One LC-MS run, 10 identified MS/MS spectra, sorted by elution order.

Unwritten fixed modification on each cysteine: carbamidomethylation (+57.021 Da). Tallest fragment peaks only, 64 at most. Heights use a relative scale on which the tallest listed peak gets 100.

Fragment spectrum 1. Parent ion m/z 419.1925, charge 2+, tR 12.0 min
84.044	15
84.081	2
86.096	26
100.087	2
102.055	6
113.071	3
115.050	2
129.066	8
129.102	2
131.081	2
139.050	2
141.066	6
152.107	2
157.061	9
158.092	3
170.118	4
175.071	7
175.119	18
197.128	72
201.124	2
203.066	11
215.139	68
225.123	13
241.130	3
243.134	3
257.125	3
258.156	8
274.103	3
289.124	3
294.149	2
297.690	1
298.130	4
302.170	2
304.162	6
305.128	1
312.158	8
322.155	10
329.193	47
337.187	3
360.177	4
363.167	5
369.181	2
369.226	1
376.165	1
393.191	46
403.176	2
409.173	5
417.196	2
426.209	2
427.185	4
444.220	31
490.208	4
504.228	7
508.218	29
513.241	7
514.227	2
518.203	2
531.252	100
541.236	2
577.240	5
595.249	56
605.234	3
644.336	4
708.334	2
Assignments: 175.119 [y1], 322.155 [y2], 393.191 [y3], 508.218 [y4], 595.249 [y5], 298.130 [y5++], 708.334 [y6], 243.134 [b2], 158.092 [y1-NH3], 258.156 [y2-CH4SO], 305.128 [y2-NH3], 329.193 [y3-CH4SO], 376.165 [y3-NH3], 444.220 [y4-CH4SO], 490.208 [y4-H2O], 531.252 [y5-CH4SO], 577.240 [y5-H2O], 289.124 [y5-H2O++], 644.336 [y6-CH4SO], 225.123 [b2-H2O], 312.158 [b3-H2O], 427.185 [b4-H2O], 102.055 [a1], 215.139 [a2], 302.170 [a3], 175.071 [int(SD-CO)], 201.124 [int(LS)], 203.066 [int(SD)], 274.103 [int(SDA)], 84.044 [immonium E-H2O], 86.096 [immonium L/I]
Match: ELSDAM[+15.9949]R (confident)
Precursor mass error: +0.8 ppm
Stretches of unproven order: none

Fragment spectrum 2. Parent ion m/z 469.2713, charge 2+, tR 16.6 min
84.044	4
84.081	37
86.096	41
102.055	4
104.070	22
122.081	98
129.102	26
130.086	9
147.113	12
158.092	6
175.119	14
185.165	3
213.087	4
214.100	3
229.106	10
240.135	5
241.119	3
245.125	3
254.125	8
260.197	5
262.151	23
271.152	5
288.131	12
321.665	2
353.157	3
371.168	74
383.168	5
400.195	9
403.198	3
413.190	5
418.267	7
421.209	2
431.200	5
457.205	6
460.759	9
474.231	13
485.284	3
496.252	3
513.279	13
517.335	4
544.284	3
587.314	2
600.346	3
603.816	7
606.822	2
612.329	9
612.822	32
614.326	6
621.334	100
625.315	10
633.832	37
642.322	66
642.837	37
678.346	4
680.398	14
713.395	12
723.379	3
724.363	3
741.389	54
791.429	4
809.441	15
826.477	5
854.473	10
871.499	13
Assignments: 147.113 [y1], 260.197 [y2], 418.267 [y4], 517.335 [y5], 680.398 [y6], 809.441 [y7], 421.209 [b3], 678.346 [b6], 791.429 [b7], 129.102 [y1-H2O], 130.086 [y1-NH3], 240.135 [b2-H2O], 241.119 [b2-NH3], 403.198 [b3-H2O], 460.759 [precursor-NH3++], 84.044 [immonium E-H2O], 84.081 [immonium K-NH3], 86.096 [immonium L/I], 102.055 [immonium E]
Match: KEYVSALK (fairly confident)
Precursor mass error: +0.0 ppm
Stretches of unproven order: S5-A6

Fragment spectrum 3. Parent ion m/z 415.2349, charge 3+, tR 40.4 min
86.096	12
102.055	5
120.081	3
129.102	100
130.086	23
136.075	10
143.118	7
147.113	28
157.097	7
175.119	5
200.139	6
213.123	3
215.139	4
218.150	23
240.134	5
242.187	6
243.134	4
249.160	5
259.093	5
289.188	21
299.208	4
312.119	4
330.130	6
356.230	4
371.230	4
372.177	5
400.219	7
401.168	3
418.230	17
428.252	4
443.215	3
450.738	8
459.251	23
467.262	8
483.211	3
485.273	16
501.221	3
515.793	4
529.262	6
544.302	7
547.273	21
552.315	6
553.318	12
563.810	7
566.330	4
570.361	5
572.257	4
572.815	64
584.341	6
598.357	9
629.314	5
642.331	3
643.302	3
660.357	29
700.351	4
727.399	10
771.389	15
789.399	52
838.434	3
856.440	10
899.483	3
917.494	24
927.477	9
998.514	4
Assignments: 147.113 [y1], 218.150 [y2], 289.188 [y3], 418.230 [y4], 547.273 [y5], 660.357 [y6], 789.399 [y7], 917.494 [y8], 459.251 [y8++], 515.793 [y9++], 544.302 [y10++], 572.815 [y11++], 157.097 [b2], 584.341 [b6], 130.086 [y1-NH3], 200.139 [y2-H2O], 400.219 [y4-H2O], 529.262 [y5-H2O], 771.389 [y7-H2O], 899.483 [y8-H2O], 450.738 [y8-NH3++], 563.810 [y11-H2O++], 566.330 [b6-H2O], 129.102 [a2], 215.139 [int(EI-CO)], 242.187 [int(LK)], 243.134 [int(EI)], 259.093 [int(EE)], 299.208 [int(GLK)], 312.119 [int(EEA-H2O)], 330.130 [int(EEA)], 356.230 [int(GGLK)], 371.230 [int(LKE)], 372.177 [int(EIE)], 401.168 [int(EEAA)], 428.252 [int(GLKE)], 443.215 [int(IEEA)], 501.221 [int(EIEE)], 86.096 [immonium L/I], 102.055 [immonium E]
Match: VGGLKEIEEAAK (confident)
Precursor mass error: +0.7 ppm
Stretches of unproven order: none

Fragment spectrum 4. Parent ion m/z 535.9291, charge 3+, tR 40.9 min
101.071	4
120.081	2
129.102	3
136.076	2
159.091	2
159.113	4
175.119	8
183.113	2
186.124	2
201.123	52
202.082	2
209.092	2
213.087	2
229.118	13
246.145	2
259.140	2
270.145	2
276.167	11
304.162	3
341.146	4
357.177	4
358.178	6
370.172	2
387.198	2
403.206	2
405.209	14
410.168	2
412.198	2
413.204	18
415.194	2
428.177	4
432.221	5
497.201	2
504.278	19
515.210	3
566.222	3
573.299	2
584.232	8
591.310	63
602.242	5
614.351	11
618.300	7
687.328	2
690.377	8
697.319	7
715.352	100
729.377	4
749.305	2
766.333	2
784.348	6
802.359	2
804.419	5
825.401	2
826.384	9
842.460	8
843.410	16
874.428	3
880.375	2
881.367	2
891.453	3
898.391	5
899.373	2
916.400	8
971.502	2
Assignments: 175.119 [y1], 276.167 [y2], 405.209 [y3], 504.278 [y4], 591.310 [y5], 690.377 [y6], 804.419 [y7], 891.453 [y8], 428.177 [b4], 515.210 [b5], 602.242 [b6], 802.359 [b8], 916.400 [b9], 259.140 [y2-NH3], 387.198 [y3-H2O], 573.299 [y5-H2O], 874.428 [y8-NH3], 410.168 [b4-H2O], 497.201 [b5-H2O], 584.232 [b6-H2O], 697.319 [b7-H2O], 784.348 [b8-H2O], 898.391 [b9-H2O], 899.373 [b9-NH3], 341.146 [int(PDQ)], 101.071 [immonium Q]
Match: SPDQSSLSNVSVETR (confident)
Precursor mass error: +0.8 ppm
Stretches of unproven order: S1-Q4

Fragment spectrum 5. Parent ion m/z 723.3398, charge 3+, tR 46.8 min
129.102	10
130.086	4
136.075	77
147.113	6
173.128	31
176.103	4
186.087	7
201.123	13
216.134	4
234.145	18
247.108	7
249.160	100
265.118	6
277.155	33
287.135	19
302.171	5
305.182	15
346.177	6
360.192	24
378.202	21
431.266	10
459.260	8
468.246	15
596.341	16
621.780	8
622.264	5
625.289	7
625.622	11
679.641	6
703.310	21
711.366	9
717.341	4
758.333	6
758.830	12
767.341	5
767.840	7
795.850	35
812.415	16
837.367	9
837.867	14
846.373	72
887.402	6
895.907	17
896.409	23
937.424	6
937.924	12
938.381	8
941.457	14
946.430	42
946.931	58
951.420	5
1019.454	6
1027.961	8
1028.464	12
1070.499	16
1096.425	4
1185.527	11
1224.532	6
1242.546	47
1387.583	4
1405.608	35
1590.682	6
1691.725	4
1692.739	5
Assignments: 147.113 [y1], 234.145 [y2], 305.182 [y3], 468.246 [y4], 596.341 [y5], 711.366 [y6], 812.415 [y7], 941.457 [y8], 1070.499 [y9], 1185.527 [y10], 1242.546 [y11], 621.780 [y11++], 1405.608 [y12], 703.310 [y12++], 767.341 [y13++], 1590.682 [y14], 795.850 [y14++], 1691.725 [y15], 846.373 [y15++], 895.907 [y16++], 946.430 [y17++], 1027.961 [y18++], 277.155 [b2], 378.202 [b3], 129.102 [y1-H2O], 130.086 [y1-NH3], 216.134 [y2-H2O], 1224.532 [y11-H2O], 758.333 [y13-H2O++], 758.830 [y13-NH3++], 837.367 [y15-H2O++], 837.867 [y15-NH3++], 887.402 [y16-NH3++], 937.424 [y17-H2O++], 937.924 [y17-NH3++], 1019.454 [y18-NH3++], 360.192 [b3-H2O], 459.260 [b4-H2O], 249.160 [a2], 717.341 [precursor-H2O+++], 173.128 [int(TV-CO)], 186.087 [int(GQ)], 201.123 [int(TV)], 247.108 [int(YT-H2O)], 265.118 [int(YT)], 287.135 [int(TGQ)], 302.171 [int(TVT)], 136.075 [immonium Y], 767.840 [y13++ isotope], 896.409 [y16++ isotope], 946.931 [y17++ isotope], 1028.464 [y18++ isotope], 1692.739 [y15 isotope]
Match: LYTVTGQYGDEETDKYASK (confident)
Precursor mass error: +0.9 ppm
Stretches of unproven order: none

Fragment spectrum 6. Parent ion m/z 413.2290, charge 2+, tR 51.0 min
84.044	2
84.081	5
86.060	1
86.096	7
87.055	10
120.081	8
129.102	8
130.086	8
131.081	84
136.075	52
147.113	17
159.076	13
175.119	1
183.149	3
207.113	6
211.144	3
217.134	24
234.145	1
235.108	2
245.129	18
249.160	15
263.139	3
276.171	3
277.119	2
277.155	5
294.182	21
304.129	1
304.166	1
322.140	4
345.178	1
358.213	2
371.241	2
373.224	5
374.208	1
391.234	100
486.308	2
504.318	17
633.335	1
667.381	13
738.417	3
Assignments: 147.113 [y1], 294.182 [y2], 391.234 [y3], 504.318 [y4], 667.381 [y5], 738.417 [y6], 159.076 [b2], 322.140 [b3], 129.102 [y1-H2O], 130.086 [y1-NH3], 276.171 [y2-H2O], 277.155 [y2-NH3], 373.224 [y3-H2O], 374.208 [y3-NH3], 486.308 [y4-H2O], 304.129 [b3-H2O], 131.081 [a2], 183.149 [int(LP-CO)], 207.113 [int(AY-CO)], 211.144 [int(LP)], 217.134 [int(PF-CO)], 235.108 [int(AY)], 245.129 [int(PF)], 358.213 [int(LPF)], 84.081 [immonium K-NH3], 86.096 [immonium L/I], 120.081 [immonium F], 136.075 [immonium Y]
Match: SAYLPFK (confident)
Precursor mass error: +0.3 ppm
Stretches of unproven order: none

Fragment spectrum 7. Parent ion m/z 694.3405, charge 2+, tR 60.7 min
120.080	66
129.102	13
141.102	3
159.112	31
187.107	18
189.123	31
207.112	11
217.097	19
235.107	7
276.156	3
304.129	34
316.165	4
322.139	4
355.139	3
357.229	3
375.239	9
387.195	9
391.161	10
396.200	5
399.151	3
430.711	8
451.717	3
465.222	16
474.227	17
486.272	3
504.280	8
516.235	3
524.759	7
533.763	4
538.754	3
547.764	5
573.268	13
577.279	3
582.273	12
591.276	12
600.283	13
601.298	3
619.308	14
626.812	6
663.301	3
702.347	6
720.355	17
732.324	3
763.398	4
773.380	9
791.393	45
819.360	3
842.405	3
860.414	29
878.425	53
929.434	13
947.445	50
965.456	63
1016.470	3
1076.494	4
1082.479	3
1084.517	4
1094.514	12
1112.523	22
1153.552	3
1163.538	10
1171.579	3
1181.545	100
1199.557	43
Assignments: 189.123 [y2], 276.156 [y3], 375.239 [b3], 504.280 [b4], 619.308 [b5], 720.355 [b6], 791.393 [b7], 396.200 [b7++], 878.425 [b8], 965.456 [b9], 1112.523 [b10], 1199.557 [b11], 600.283 [b11++], 357.229 [b3-H2O], 486.272 [b4-H2O], 601.298 [b5-H2O], 702.347 [b6-H2O], 773.380 [b7-H2O], 387.195 [b7-H2O++], 860.414 [b8-H2O], 430.711 [b8-H2O++], 947.445 [b9-H2O], 474.227 [b9-H2O++], 1094.514 [b10-H2O], 547.764 [b10-H2O++], 1181.545 [b11-H2O], 591.276 [b11-H2O++], 763.398 [a7], 159.112 [int(SV-CO)], 187.107 [int(SV)], 207.112 [int(SF-CO)], 217.097 [int(SF-H2O)], 235.107 [int(SF)], 304.129 [int(SSF-H2O)], 322.139 [int(SSF)], 120.080 [immonium F]
Match: KFVEDTASSFSVA (fairly confident); or KVFEDTASSFSVA (doubtful)
Two adjacent residues could be the other way round.
Precursor mass error: -0.2 ppm
Stretches of unproven order: K1-V3, V12-A13

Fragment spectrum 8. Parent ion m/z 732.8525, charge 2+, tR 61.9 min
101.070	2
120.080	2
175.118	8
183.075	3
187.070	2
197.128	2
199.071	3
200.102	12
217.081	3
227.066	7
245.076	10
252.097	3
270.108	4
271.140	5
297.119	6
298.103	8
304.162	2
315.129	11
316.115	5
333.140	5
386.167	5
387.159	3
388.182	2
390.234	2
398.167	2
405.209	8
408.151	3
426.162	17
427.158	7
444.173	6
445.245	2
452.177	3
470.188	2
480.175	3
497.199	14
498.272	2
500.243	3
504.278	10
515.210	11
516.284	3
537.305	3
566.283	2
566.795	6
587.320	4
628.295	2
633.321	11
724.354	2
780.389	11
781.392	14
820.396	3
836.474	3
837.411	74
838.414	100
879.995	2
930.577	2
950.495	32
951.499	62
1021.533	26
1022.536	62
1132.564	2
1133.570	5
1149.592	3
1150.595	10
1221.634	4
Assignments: 175.118 [y1], 304.162 [y2], 405.209 [y3], 504.278 [y4], 633.321 [y5], 780.389 [y6], 837.411 [y7], 950.495 [y8], 1021.533 [y9], 1149.592 [y10], 245.076 [b2], 316.115 [b3], 444.173 [b4], 515.210 [b5], 628.295 [b6], 388.182 [y3-NH3], 1132.564 [y10-NH3], 227.066 [b2-H2O], 298.103 [b3-H2O], 426.162 [b4-H2O], 497.199 [b5-H2O], 217.081 [a2], 187.070 [int(DA)], 200.102 [int(AQ)], 271.140 [int(AQA)], 315.129 [int(DAQ)], 386.167 [int(DAQA)], 101.070 [immonium Q], 120.080 [immonium F]
Match: EDAQALGFEVTER (confident)
Precursor mass error: +0.8 ppm
Stretches of unproven order: E1-D2

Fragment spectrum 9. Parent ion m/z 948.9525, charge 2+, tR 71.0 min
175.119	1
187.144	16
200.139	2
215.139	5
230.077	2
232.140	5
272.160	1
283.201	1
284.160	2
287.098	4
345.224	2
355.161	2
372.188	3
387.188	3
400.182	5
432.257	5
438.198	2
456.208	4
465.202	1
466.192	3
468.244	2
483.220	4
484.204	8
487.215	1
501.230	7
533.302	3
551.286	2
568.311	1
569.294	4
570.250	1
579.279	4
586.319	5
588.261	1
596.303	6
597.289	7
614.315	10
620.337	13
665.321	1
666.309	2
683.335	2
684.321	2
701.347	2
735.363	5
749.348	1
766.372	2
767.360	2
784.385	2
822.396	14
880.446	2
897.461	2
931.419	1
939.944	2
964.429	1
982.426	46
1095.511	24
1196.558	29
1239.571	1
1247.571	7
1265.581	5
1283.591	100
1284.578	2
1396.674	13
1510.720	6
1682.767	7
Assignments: 175.119 [y1], 232.140 [y2], 345.224 [y3], 432.257 [y4], 533.302 [y5], 620.337 [y6], 735.363 [y7], 822.396 [y8], 982.426 [y9], 1095.511 [y10], 1196.558 [y11], 1283.591 [y12], 1396.674 [y13], 1510.720 [y14], 1682.767 [y16], 215.139 [b2], 272.160 [b3], 387.188 [b4], 501.230 [b5], 614.315 [b6], 701.347 [b7], 1265.581 [y12-H2O], 483.220 [b5-H2O], 484.204 [b5-NH3], 596.303 [b6-H2O], 597.289 [b6-NH3], 683.335 [b7-H2O], 684.321 [b7-NH3], 784.385 [b8-H2O], 897.461 [b9-H2O], 187.144 [a2], 586.319 [a6], 939.944 [precursor-H2O++], 230.077 [int(DN)], 287.098 [int(GDN)], 400.182 [int(LGDN)]
Match: TLGDNISTLCSDSTSLGR (confident)
Precursor mass error: +0.5 ppm
Stretches of unproven order: T1-L2

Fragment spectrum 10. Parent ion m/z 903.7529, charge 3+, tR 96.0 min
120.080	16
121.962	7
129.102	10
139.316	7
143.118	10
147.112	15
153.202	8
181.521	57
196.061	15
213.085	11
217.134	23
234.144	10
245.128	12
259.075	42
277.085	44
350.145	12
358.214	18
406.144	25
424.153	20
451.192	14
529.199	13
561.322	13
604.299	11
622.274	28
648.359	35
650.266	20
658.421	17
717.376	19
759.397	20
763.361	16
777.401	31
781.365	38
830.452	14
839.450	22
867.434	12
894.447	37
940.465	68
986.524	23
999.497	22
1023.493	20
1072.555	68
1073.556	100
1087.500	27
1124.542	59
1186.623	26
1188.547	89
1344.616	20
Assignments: 147.112 [y1], 561.322 [y5], 648.359 [y6], 777.401 [y7], 940.465 [y8], 1087.500 [y9], 1188.547 [y10], 1344.616 [y12], 277.085 [b2], 424.153 [b3], 781.365 [b6], 894.447 [b7], 129.102 [y1-H2O], 759.397 [y7-H2O], 1124.542 [y10-CH4SO], 213.085 [b2-CH4SO], 259.075 [b2-H2O], 406.144 [b3-H2O], 650.266 [b5-H2O], 763.361 [b6-H2O], 830.452 [b7-CH4SO], 217.134 [int(FP-CO)], 245.128 [int(FP)], 358.214 [int(PFL)], 120.080 [immonium F]
Match: EM[+15.9949]FPFLIDQNNGVTM[+15.9949]YESSDIVK (confident)
Precursor mass error: +0.7 ppm
Stretches of unproven order: E1-M2, P4-L6, D8-N11, G12-V13, S19-V22

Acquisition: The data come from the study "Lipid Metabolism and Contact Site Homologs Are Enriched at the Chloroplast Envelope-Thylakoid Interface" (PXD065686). Species: Lathyrus oleraceus. Recorded for this sample: material: chloroplast membrane fraction; extract: sucrose gradient membrane fraction, in-gel tryptic digest. enzyme=trypsin. Spectra were acquired on Orbitrap Eclipse.